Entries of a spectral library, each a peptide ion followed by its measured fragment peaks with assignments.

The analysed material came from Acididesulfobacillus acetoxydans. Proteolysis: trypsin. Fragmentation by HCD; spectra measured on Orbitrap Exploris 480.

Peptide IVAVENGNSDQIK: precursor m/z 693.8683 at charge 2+
```text
102.056	3 "imm(E)"
110.072	3
111.611	4
129.103	9 "y1-H2O"
130.087	4 "y1-NH3"
130.513	4
143.119	23 "VA-CO internal"
147.114	13 "y1"
171.113	20 "VA internal"
185.144	2
185.166	100 "a2"
201.090	2
201.124	5 "VE-CO internal"
213.161	85 "b2"
218.151	3
229.120	4 "VE internal"
244.094	2 "EN internal"
260.198	4 "y2"
270.184	4 "VAV internal"
284.198	76 "b3"
300.156	5 "AVE internal"
304.550	2
343.163	2 "VEN internal"
348.261	2
355.272	10 "a4"
370.248	2 "y3-H2O"
371.230	4 "y3-NH3"
383.267	8 "b4"
388.258	9 "y3"
399.229	6 "VAVE internal"
413.239	2
493.728	3 "y9-H2O 2+"
502.739	2 "y9 2+"
503.288	6 "y4"
539.374	3
552.275	3 "y10 2+"
557.260	2
579.285	3
582.185	2
587.796	3 "y11 2+"
590.316	11 "y5"
636.300	2
684.878	4
704.361	8 "y6"
728.248	3
745.279	2
761.382	31 "y7"
858.388	9
875.426	56 "y8"
986.458	15 "y9-H2O"
987.447	21 "y9-NH3"
1004.470	87 "y9"
1029.480	2
1086.498	4
1103.536	46 "y10"
1156.575	5 "y11-H2O"
1157.543	9 "y11-NH3"
1168.637	3
1169.624	2
1174.576	98 "y11"
1174.914	3
1239.650	3
1240.665	3
1273.640	7 "y12"
```
Assignment confidence: 0.99

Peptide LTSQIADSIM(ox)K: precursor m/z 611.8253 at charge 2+
```text
101.072	10 "imm(Q)"
105.067	7
110.072	9
120.082	15
125.108	5
129.103	21 "y1-H2O"
136.077	6
142.124	13
147.113	15 "y1"
152.108	7
169.135	8
175.121	11
187.145	53 "a2"
197.129	21 "b2-H2O"
198.089	5 "SQ-H2O internal"
215.140	50 "b2"
216.099	43 "SQ internal"
284.162	17 "b3-H2O"
294.149	25 "y2"
301.117	5
301.193	5
317.148	8 "TSQ internal"
319.200	6
329.186	9 "SQI internal"
402.237	5
407.237	5 "y3"
412.223	9 "b4-H2O"
430.223	17
452.237	16 "y8-H2O 2+"
494.266	26 "y4"
496.252	5 "y9-NH3 2+"
505.273	6
537.277	6
537.800	10
543.320	5 "b5"
545.295	9 "y5-CH4SO"
555.303	6
576.301	5
583.377	22
594.323	11
602.319	6
602.819	8 "p-H2O 2+"
609.296	24 "y5"
616.333	40 "y6-CH4SO"
680.332	100 "y6"
680.471	6
729.418	28 "y7-CH4SO"
738.420	5
771.419	5
772.430	8
773.424	8
793.416	65 "y7"
840.453	7
857.484	7
904.463	8 "y8-NH3"
921.476	14 "y8"
927.486	5
944.508	33 "y9-CH4SO"
977.540	6
978.542	7
1008.510	58 "y9"
1045.555	7 "y10-CH4SO"
1109.573	15 "y10"
1119.563	5
```
Assignment confidence: 0.99